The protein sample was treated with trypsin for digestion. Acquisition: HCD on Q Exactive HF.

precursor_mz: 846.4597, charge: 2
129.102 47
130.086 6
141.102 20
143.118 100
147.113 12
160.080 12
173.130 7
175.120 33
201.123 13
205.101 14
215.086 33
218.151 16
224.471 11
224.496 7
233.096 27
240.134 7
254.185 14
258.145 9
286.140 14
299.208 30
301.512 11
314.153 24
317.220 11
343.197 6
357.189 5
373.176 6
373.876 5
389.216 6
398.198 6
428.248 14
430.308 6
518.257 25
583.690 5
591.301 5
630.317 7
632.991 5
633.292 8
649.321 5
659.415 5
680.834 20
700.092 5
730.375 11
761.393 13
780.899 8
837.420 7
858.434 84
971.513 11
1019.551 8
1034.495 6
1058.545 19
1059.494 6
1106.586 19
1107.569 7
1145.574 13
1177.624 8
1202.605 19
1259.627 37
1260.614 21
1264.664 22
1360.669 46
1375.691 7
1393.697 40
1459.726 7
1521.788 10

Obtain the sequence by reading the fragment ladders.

Precursor neutral mass is 1690.905 Da (m/z 846.4597, charge state 2+).

y ions: C-terminus first, starting mass water plus a proton (19.018):
y1 147.113: +128.095 = K
y2 218.151: +71.038 = A
y3 317.220: +99.069 = V
y4 430.308: +113.088 = L/I
y6 659.415: +229.107 = a gap that fits Q + T (order open)
y 1019.551: +360.136 = a gap of unknown composition
y 1106.586: +87.035 = S
y 1177.624: +71.038 = A
y 1264.664: +87.040 = S
y 1393.697: +129.033 = E
y 1521.788: +128.091 = K
The gap from the last y ion to the whole peptide (MH+) is 170.12, which corresponds to L/I with the terminal +57.02

We read the b series from the N-terminus, starting from a proton (1.007):
b 299.208: +298.201 = a gap of unknown composition
b 428.248: +129.040 = E
b 1375.691: +947.443 = a gap of unknown composition
Final b -> MH+ less water: 298.21 = a gap of unknown composition

The steps fix [Carbamidomethyl]-LKESAS{360.136}{229.107}LVAK, where a mass stands for residues that they leave open. L stands for leucine or isoleucine, which have the same mass.

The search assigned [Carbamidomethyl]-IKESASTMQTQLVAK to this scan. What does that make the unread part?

TMQ weighs 360.147, for the gap of 360.136.
TQ weighs 229.106, for the gap of 229.107.
Peptide mass: 1690.892 Da (calculated).

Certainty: 85%
Fragment assignments: 147.113 -> y1 | 218.151 -> y2 | 317.220 -> y3 | 430.308 -> y4 | 659.415 -> y6 | 1019.551 -> y9 | 1106.586 -> y10 | 1177.624 -> y11 | 1264.664 -> y12 | 1393.697 -> y13 | 1521.788 -> y14 | 761.393 -> y14 2+ | 299.208 -> b2 | 428.248 -> b3 | 1375.691 -> b12 | 129.102 -> y1-H2O | 130.086 -> y1-NH3 | 201.123 -> y2-NH3 | 143.118 -> a1 | 343.197 -> internal-TQL